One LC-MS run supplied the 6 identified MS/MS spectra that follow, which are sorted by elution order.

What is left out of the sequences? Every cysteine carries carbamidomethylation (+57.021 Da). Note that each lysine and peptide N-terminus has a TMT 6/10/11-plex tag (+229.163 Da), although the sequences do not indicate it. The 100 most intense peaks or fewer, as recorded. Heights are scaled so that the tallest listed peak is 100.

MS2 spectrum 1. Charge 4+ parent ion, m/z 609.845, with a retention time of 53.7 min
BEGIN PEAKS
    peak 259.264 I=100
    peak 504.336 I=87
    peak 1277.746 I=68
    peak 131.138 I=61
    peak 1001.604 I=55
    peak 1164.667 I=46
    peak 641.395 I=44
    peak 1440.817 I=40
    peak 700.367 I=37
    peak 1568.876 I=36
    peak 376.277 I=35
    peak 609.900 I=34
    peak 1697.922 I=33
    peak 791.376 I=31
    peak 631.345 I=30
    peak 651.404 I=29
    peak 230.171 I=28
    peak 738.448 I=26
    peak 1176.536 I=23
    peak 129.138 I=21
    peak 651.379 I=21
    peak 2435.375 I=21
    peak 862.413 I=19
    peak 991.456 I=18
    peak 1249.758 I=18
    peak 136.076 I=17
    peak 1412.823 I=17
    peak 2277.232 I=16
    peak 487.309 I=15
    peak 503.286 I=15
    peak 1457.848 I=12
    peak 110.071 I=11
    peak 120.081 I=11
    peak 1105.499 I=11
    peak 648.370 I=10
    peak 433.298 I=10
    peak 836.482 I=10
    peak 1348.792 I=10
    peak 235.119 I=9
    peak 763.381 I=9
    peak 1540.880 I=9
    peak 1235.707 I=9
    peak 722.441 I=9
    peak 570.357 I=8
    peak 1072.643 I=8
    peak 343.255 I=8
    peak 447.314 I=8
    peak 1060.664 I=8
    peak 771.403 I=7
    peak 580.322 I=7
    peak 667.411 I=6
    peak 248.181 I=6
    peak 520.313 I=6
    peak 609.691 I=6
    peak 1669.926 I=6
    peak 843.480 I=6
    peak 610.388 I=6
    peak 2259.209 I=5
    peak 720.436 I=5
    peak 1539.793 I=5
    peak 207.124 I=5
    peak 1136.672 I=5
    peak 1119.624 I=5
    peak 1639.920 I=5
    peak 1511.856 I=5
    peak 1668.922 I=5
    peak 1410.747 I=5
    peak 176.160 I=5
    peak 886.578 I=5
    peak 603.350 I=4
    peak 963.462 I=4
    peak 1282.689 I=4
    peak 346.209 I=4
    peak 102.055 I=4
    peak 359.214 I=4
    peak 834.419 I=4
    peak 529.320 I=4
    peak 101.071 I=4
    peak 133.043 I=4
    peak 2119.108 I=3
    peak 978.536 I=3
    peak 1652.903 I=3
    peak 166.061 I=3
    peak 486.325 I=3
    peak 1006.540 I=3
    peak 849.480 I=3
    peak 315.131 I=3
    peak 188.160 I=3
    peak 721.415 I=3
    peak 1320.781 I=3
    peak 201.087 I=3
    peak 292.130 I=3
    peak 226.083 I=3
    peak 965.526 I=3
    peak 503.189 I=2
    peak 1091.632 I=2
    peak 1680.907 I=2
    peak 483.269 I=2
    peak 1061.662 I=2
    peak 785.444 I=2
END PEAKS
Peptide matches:
* LHKLCQCAENAFQK via the M+2 peak 0.90
Intensity explained: 24% | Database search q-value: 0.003 | From protein: Methionine aminopeptidase 2 (mapB, O34484) | Observed mass: 2435.351 Da (M+2 peak) | Residues the ladder does not order: H2-A8
Marked peaks: 504.336 is y2, 131.138 is tag reporter, 376.277 is y1, 651.404 is y3, 230.171 is intact tag, 129.138 is tag reporter, 487.309 is y2-NH3, 110.071 is H immonium, 120.081 is F immonium, 836.482 is y5, 722.441 is y4, 343.255 is b1, 102.055 is E immonium, 101.071 is Q immonium, 133.043 is C(cam) immonium, 486.325 is y2-H2O, 965.526 is y6, 483.269 is y6^2+

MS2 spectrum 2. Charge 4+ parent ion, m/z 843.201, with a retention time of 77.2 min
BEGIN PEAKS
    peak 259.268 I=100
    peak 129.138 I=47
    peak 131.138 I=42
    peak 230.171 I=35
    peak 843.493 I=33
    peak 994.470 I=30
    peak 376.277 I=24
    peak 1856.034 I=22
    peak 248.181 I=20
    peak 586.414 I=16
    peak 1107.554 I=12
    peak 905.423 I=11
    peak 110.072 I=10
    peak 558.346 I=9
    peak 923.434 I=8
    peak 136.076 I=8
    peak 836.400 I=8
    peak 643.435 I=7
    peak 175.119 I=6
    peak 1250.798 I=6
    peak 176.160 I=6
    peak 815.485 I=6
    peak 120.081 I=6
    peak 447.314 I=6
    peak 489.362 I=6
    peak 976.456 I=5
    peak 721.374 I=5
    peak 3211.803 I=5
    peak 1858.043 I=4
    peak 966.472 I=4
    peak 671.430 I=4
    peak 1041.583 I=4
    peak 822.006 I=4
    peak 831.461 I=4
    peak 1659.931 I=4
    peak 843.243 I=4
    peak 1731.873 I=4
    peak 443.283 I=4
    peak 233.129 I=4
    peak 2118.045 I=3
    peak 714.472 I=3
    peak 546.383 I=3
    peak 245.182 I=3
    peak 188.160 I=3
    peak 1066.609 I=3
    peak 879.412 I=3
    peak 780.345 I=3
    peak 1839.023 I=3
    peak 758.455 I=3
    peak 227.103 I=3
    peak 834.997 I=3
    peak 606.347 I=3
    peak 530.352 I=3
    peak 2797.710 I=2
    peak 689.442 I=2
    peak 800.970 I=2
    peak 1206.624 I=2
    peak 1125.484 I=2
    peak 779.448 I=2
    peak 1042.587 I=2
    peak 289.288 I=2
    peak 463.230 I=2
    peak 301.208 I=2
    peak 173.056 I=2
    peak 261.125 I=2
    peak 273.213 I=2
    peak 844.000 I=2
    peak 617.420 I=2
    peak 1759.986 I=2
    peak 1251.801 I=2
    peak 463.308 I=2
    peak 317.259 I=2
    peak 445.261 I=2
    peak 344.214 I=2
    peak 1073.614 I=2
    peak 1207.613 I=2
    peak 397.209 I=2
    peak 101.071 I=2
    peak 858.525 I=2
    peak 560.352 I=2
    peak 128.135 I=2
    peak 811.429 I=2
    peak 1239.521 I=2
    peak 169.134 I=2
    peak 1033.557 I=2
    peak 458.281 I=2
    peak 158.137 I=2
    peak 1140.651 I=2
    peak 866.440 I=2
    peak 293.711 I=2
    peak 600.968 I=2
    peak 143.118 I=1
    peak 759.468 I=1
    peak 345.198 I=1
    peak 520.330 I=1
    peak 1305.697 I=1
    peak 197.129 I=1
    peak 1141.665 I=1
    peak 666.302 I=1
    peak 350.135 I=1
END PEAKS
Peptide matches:
* NVYDDSAIIVPAGTWHN[+0.9840]VINTGNTPLK via the M+1 peak 0.85
* something unlisted 0.15
Intensity explained: 43% | Observed mass: 3368.775 Da (M+1 peak) | Residues the ladder does not order: I9-I19, N20-T21, G22-T24
Marked peaks: 129.138 is tag reporter, 131.138 is tag reporter, 230.171 is intact tag, 994.470 is b7, 376.277 is y1, 586.414 is y3, 1107.554 is b8, 905.423 is b6-H2O, 110.072 is H immonium, 923.434 is b6, 136.076 is Y immonium, 836.400 is b5, 489.362 is y2, 976.456 is b7-H2O, 721.374 is b4, 966.472 is a7, 443.283 is b2, 245.182 is y2^2+, 606.347 is b3, 344.214 is b1, 1073.614 is y8, 858.525 is y6, 128.135 is tag reporter, 293.711 is y3^2+

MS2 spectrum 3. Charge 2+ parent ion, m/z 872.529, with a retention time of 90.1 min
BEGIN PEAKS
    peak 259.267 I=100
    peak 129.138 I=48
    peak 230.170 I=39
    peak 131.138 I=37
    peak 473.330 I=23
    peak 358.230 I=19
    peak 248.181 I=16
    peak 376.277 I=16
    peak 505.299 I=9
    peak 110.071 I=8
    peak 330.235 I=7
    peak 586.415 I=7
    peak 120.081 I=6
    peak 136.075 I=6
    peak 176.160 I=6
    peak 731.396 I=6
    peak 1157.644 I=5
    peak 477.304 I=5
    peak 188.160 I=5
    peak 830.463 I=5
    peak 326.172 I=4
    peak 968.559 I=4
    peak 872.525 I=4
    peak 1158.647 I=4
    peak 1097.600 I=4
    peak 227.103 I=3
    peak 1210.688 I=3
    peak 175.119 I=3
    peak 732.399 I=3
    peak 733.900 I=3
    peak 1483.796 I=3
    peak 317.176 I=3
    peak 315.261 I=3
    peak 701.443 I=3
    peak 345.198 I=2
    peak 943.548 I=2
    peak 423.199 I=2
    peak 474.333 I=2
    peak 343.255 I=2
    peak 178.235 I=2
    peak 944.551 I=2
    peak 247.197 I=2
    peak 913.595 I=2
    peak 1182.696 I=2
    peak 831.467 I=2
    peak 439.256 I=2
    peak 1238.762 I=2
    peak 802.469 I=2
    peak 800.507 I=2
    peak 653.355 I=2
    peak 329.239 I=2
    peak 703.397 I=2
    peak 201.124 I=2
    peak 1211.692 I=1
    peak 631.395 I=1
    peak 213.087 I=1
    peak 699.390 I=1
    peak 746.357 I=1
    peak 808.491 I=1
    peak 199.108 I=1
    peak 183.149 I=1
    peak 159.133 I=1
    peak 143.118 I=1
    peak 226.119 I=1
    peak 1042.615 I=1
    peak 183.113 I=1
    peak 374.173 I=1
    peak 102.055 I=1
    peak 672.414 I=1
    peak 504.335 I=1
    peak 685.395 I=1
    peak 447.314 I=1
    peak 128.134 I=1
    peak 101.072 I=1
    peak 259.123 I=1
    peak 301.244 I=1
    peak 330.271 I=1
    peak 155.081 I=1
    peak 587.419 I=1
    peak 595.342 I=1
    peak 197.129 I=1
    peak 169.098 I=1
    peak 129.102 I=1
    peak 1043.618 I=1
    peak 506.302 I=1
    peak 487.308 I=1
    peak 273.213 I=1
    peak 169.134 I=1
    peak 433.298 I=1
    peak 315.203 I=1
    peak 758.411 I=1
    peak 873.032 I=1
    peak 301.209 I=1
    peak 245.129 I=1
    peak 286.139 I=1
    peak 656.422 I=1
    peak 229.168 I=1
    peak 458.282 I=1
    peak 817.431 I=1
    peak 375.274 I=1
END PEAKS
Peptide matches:
* QFPEVLVDLPK via the M+1 peak 0.99
Intensity explained: 54% | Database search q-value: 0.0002 | From protein: Uncharacterized isomerase YfhB (yfhB, O31570) | Observed mass: 1743.043 Da (M+1 peak) | Residues the ladder does not order: P3-E4
Marked peaks: 129.138 is tag reporter, 230.170 is intact tag, 131.138 is tag reporter, 473.330 is y2, 358.230 is b1, 376.277 is y1, 505.299 is b2, 330.235 is a1, 586.415 is y3, 120.081 is F immonium, 731.396 is b4, 1157.644 is b8, 477.304 is a2, 830.463 is b5, 326.172 is PEV internal, 1158.647 is b8 isotope, 732.399 is b4 isotope, 701.443 is y4, 943.548 is b6, 474.333 is y2 isotope, 944.551 is b6 isotope, 913.595 is y6, 831.467 is b5 isotope, 439.256 is PEVL internal, 1238.762 is y9, 802.469 is a5, 800.507 is y5, 653.355 is PEVLVD internal, 703.397 is a4, 1042.615 is b7, 374.173 is FPE internal, 102.055 is E immonium, 128.134 is tag reporter, 101.072 is Q immonium, 587.419 is y3 isotope, 1043.618 is b7 isotope, 506.302 is b2 isotope

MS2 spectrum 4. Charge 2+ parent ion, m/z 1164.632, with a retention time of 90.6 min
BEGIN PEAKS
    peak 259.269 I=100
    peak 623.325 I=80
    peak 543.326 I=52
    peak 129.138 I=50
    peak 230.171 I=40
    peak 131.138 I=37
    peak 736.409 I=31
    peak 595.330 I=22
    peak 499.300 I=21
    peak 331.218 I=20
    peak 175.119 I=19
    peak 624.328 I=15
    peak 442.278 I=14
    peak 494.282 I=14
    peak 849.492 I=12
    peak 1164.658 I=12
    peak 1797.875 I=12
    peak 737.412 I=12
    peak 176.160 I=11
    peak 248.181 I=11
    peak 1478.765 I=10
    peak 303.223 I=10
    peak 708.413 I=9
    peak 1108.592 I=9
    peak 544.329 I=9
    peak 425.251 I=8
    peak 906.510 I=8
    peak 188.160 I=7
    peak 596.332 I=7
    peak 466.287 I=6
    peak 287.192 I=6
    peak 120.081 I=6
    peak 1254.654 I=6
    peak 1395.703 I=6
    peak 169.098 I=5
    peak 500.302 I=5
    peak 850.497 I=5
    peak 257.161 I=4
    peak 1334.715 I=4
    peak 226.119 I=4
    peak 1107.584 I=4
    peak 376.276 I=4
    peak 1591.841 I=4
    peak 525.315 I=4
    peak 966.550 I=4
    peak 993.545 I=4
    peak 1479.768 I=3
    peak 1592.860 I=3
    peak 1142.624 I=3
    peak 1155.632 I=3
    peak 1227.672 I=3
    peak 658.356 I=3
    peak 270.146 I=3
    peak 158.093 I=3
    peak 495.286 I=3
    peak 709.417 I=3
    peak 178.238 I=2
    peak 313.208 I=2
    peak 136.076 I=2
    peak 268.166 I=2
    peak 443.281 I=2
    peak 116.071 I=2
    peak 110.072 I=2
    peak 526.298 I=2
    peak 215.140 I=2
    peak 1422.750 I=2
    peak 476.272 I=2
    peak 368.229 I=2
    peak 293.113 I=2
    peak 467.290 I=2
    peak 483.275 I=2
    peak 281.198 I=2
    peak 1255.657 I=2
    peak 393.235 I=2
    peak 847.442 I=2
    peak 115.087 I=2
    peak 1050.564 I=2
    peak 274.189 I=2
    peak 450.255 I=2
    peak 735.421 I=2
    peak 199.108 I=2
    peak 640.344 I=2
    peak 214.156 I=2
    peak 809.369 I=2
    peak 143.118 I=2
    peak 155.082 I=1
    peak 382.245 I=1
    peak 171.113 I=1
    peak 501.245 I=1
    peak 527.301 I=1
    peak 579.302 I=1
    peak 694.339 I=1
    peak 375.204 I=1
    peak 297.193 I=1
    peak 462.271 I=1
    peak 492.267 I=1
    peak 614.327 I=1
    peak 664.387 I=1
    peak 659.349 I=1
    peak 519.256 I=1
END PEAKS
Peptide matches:
* TYEILGSGGFLLTSDTPAVR via the M+2 peak 0.99
Intensity explained: 67% | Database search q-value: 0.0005 | From protein: Spore protein YkvP (ykvP, O31681) | Observed mass: 2327.249 Da (M+2 peak) | Residues the ladder does not order: L11-S14, P17-A18
Marked peaks: 623.325 is b3, 543.326 is y5, 129.138 is tag reporter, 230.171 is intact tag, 131.138 is tag reporter, 736.409 is b4, 595.330 is a3, 331.218 is b1, 175.119 is y1, 624.328 is b3 isotope, 442.278 is y4, 494.282 is b2, 849.492 is b5, 737.412 is b4 isotope, 303.223 is a1, 708.413 is a4, 1108.592 is b9 isotope, 544.329 is y5 isotope, 425.251 is y4-NH3, 906.510 is b6, 596.332 is a3 isotope, 466.287 is a2, 120.081 is F immonium, 1254.654 is b10, 169.098 is PA internal, 850.497 is b5 isotope, 257.161 is y2-NH3, 1107.584 is b9, 525.315 is y5-H2O, 993.545 is b7, 658.356 is y6, 270.146 is TPA internal, 158.093 is y1-NH3, 495.286 is b2 isotope, 709.417 is a4 isotope, 136.076 is Y immonium, 268.166 is PAV internal, 443.281 is y4 isotope, 526.298 is y5-NH3, 215.140 is LT internal, 476.272 is b2-H2O, 293.113 is YE internal, 467.290 is a2 isotope, 1255.657 is b10 isotope, 1050.564 is b8, 274.189 is y2, 199.108 is TP internal, 640.344 is y6-H2O, 143.118 is LG-CO internal, 171.113 is LG internal, 527.301 is y5-NH3 isotope, 375.204 is GGFL internal

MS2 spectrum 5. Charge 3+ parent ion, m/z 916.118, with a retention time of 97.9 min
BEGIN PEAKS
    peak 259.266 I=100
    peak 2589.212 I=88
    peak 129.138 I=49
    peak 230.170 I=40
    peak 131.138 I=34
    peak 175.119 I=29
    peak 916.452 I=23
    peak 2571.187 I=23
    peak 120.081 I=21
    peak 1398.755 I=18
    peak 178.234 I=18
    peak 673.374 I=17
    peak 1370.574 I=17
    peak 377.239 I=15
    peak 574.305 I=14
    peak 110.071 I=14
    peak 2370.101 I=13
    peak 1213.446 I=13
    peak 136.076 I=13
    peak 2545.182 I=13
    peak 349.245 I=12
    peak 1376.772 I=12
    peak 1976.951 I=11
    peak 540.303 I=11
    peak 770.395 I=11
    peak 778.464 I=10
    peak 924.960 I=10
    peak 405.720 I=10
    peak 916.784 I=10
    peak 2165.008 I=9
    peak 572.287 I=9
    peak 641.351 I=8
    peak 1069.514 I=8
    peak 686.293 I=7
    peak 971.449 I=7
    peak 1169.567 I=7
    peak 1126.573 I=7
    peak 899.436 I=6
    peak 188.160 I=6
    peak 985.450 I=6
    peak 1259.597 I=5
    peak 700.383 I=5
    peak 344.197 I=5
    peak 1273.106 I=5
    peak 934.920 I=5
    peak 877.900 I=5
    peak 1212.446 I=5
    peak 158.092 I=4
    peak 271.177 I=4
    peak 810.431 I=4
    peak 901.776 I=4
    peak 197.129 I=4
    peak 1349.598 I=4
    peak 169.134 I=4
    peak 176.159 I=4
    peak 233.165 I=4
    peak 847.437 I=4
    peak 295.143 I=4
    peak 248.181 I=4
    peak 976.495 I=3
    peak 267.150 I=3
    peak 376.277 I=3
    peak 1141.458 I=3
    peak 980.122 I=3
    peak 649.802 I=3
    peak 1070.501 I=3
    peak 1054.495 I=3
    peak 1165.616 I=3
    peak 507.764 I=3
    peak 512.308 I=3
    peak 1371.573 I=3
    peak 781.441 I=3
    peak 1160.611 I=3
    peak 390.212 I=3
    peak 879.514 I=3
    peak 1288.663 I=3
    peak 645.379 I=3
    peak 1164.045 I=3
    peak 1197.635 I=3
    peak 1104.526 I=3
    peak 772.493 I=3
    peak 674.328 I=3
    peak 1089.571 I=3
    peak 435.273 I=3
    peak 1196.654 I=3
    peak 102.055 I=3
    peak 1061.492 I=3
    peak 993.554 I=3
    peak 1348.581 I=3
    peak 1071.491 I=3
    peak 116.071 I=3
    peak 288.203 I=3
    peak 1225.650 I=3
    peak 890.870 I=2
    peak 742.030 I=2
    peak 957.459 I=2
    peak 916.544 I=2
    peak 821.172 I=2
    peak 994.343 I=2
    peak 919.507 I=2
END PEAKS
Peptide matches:
* FYTEEGNYDIVGNNTPVFFIR with a sodium ion in place of a proton (+21.982 Da) (unlocalised) 0.90
From protein: Vegetative catalase (katA, P26901) | Observed mass: 2745.332 Da
Marked peaks: 129.138 is tag reporter, 230.170 is intact tag, 131.138 is tag reporter, 175.119 is y1, 120.081 is F immonium, 1370.574 is b9, 377.239 is b1, 574.305 is y10-NH3^2+, 2370.101 is y20, 136.076 is Y immonium, 349.245 is a1, 1376.772 is y12, 1976.951 is y17, 540.303 is b2, 770.395 is b4, 778.464 is y6, 2165.008 is b17, 641.351 is b3, 899.436 is b5, 344.197 is PVF internal, 158.092 is y1-NH3, 271.177 is y2-NH3, 1070.501 is b7, 512.308 is a2, 1371.573 is b9 isotope, 879.514 is y7, 435.273 is y3, 102.055 is E immonium, 993.554 is y8, 288.203 is y2

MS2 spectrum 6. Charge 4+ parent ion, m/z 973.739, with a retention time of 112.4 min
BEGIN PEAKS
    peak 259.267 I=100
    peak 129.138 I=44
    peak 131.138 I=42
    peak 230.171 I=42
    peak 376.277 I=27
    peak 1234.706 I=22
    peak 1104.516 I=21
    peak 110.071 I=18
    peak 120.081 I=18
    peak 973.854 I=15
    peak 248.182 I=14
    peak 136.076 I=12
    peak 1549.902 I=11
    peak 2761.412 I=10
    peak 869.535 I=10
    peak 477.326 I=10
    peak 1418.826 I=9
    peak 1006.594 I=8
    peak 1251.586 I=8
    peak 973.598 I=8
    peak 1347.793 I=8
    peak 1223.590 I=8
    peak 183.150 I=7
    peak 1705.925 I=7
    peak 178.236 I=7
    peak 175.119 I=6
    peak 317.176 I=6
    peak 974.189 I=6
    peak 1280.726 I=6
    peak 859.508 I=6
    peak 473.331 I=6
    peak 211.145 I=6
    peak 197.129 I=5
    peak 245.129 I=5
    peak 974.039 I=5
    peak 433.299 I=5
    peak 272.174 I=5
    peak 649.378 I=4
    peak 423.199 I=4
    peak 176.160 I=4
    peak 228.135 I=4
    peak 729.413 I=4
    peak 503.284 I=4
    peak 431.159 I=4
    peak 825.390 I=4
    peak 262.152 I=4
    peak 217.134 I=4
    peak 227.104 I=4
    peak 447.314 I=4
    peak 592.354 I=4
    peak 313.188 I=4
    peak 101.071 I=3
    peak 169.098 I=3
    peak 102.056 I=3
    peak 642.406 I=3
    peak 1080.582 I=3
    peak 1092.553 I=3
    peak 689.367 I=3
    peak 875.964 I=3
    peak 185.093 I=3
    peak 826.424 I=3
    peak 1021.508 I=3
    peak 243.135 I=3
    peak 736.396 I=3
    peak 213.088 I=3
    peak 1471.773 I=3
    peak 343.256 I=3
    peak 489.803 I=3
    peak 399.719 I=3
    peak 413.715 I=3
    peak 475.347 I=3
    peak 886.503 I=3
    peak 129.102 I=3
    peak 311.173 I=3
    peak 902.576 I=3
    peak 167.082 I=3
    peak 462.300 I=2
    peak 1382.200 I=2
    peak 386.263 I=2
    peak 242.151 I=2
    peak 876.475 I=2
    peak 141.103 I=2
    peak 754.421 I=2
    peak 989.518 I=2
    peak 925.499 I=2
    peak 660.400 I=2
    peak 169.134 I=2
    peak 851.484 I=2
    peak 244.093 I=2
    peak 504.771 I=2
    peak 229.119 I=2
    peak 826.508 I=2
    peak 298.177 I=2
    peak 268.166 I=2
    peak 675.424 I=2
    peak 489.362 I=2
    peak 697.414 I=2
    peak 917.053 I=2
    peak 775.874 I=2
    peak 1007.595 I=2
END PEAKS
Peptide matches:
* SWWHYDFLEGLDGVEPFIPAEGIQFHN[+0.9840]TK 0.90
Intensity explained: 39% | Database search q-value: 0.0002 | From protein: Uncharacterized protein YxjH (yxjH, P42319) | Observed mass: 3890.927 Da | Residues the ladder does not order: S1-W2, Y5-D6, L8-G10, L11-I18, P19-F25
Marked peaks: 129.138 is tag reporter, 131.138 is tag reporter, 230.171 is intact tag, 376.277 is y1, 1104.516 is b6, 110.071 is H immonium, 120.081 is F immonium, 136.076 is Y immonium, 477.326 is y2, 1251.586 is b7, 1223.590 is a7, 729.413 is y4, 503.284 is b2, 592.354 is y3, 101.071 is Q immonium, 102.056 is E immonium, 689.367 is b3, 826.424 is b4, 736.396 is y11^2+, 1471.773 is y11, 413.715 is b4^2+, 775.874 is b10^2+

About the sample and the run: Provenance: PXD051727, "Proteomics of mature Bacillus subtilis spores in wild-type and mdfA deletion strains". The specimen is from Bacillus subtilis PY79. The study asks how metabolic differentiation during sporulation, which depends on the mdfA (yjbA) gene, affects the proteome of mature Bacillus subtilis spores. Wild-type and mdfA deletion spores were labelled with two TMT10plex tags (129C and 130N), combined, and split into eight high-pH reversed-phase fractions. Conditions of this sample: strain: PY79; material: mature spores; extract: high pH reversed-phase peptide fraction; fraction: 5. The peptides result from digestion with trypsin. Note that the instrument was Orbitrap Fusion.